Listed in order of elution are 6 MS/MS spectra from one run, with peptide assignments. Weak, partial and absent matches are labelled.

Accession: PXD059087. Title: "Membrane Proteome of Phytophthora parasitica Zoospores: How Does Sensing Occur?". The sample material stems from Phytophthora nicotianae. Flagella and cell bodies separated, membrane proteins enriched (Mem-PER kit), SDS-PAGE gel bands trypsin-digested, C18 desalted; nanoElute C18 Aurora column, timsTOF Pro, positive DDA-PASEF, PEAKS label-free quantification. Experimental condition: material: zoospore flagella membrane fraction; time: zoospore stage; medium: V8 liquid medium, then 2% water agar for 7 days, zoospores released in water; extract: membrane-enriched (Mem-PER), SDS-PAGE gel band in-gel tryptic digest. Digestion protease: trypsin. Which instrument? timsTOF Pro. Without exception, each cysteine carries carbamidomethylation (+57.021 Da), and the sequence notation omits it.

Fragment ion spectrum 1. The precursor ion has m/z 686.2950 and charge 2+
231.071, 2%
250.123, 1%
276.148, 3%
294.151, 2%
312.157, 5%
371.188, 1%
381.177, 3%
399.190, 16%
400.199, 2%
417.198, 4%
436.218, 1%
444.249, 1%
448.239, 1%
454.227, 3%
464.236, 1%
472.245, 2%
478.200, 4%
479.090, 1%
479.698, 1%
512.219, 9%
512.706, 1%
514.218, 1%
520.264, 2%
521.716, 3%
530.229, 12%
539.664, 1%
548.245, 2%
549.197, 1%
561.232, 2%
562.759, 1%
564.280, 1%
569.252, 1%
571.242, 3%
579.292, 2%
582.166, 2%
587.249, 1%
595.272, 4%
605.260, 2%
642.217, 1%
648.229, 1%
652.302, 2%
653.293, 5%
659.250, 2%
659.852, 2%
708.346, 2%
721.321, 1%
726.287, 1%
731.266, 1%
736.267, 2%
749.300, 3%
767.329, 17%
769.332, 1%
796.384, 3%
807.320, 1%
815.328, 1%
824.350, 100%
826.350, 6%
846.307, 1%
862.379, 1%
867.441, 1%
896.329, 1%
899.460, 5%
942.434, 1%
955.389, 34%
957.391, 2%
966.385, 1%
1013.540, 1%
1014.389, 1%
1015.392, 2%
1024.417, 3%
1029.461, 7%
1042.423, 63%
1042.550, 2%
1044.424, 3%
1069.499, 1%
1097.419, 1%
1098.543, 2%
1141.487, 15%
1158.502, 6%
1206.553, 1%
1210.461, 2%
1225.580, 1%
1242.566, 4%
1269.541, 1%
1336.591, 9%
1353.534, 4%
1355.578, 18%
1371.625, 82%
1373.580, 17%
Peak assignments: no ion series assigned
Top hit: no peptide assigned

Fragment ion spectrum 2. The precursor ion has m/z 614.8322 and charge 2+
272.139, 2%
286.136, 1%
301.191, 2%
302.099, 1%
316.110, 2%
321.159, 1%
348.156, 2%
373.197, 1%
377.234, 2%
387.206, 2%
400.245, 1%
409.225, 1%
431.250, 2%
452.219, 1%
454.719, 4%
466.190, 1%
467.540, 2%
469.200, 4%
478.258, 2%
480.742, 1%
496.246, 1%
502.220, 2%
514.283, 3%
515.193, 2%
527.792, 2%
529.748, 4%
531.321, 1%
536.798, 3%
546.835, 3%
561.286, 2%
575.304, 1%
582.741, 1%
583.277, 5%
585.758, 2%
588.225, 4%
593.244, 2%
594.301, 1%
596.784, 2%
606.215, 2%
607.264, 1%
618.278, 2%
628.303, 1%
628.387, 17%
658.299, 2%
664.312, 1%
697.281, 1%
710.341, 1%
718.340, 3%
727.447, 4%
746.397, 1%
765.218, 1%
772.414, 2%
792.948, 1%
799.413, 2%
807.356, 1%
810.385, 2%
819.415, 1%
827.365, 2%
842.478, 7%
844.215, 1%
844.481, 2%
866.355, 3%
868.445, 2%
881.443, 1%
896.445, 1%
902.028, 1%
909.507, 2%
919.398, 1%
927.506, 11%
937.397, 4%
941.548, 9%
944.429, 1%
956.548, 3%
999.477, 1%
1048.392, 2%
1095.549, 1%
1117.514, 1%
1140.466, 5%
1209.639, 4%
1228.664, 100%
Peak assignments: y4 531.321; y5 628.387; y6 727.447; y7 842.478; y8 941.548; b5 502.220; b6-H2O 583.277; p 1228.664
Top hit: GTEVDVPDIKR [likely]

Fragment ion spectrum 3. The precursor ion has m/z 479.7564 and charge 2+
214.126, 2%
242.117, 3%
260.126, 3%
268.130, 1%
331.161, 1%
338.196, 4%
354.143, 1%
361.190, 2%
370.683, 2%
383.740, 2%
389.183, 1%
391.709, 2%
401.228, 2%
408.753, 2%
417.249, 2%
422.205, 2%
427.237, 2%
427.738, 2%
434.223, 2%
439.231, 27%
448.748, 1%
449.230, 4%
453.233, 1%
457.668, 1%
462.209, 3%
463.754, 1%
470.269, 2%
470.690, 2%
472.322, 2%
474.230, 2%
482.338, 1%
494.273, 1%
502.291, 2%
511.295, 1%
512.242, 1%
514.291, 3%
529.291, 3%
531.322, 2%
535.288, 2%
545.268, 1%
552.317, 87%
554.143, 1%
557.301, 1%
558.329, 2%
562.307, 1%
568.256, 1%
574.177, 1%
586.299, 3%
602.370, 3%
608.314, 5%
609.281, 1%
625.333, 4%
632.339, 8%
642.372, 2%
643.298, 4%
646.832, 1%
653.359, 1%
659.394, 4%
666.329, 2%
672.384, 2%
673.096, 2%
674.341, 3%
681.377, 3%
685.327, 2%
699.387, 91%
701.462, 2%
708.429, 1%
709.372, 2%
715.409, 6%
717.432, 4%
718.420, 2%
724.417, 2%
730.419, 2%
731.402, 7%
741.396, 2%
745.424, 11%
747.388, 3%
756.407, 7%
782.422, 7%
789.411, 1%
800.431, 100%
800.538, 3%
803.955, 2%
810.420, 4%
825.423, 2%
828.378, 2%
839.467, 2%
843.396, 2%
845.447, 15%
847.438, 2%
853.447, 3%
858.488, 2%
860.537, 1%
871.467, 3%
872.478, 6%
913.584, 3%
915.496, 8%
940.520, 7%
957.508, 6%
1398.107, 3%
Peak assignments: no ion series assigned
Top hit: no peptide assigned

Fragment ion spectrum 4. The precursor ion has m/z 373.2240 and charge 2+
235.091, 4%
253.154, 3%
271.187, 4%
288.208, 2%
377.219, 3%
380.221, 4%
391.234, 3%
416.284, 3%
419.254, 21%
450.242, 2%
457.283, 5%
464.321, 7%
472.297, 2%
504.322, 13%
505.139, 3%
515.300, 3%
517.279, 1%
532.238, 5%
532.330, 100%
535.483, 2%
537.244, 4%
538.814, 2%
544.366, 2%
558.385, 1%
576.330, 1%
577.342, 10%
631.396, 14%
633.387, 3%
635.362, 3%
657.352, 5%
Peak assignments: y2 288.208; y4 532.330; y5 631.396; y4-NH3 515.300; internal-VLML 457.283
Top hit: GGVLMLR [unlikely]

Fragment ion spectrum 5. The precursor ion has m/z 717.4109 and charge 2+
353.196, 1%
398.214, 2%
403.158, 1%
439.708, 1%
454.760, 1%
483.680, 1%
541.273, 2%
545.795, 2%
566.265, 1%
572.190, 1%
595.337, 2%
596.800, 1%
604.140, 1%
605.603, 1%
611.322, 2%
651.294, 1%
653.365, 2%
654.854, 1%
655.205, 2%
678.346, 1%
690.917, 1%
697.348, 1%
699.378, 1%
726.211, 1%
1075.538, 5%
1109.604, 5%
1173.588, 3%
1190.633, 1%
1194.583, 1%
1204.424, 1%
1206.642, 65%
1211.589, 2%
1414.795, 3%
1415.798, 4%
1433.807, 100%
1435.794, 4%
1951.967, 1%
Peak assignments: y8++ 454.760; y11 1109.604; y12 1206.642; y13++ 653.365; b11 1075.538; p 1433.807
Top hit: KVPGGSVTDSFLVK [possible]

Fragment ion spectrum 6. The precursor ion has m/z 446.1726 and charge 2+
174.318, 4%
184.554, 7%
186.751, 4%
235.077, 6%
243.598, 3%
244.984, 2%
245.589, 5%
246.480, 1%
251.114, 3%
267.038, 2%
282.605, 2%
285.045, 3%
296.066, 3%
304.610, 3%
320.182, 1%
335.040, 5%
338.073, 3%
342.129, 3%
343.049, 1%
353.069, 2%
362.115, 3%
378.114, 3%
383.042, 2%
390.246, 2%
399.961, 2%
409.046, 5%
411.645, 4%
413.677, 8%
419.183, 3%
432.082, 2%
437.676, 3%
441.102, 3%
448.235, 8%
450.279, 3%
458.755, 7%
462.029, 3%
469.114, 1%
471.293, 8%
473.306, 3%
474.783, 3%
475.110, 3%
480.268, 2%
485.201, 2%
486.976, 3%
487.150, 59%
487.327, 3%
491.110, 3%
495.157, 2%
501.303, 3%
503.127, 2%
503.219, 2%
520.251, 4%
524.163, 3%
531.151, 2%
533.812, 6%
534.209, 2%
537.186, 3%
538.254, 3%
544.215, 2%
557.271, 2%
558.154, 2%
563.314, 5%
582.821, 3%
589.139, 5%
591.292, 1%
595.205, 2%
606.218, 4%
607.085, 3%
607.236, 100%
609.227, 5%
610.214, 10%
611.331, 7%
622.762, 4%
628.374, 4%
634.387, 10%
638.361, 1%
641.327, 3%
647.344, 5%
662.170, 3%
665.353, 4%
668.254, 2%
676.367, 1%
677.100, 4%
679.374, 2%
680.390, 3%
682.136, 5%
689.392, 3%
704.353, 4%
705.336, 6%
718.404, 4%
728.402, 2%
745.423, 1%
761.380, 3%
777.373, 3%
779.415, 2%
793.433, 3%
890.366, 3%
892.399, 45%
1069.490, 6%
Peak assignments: no ion series assigned
Top hit: not identified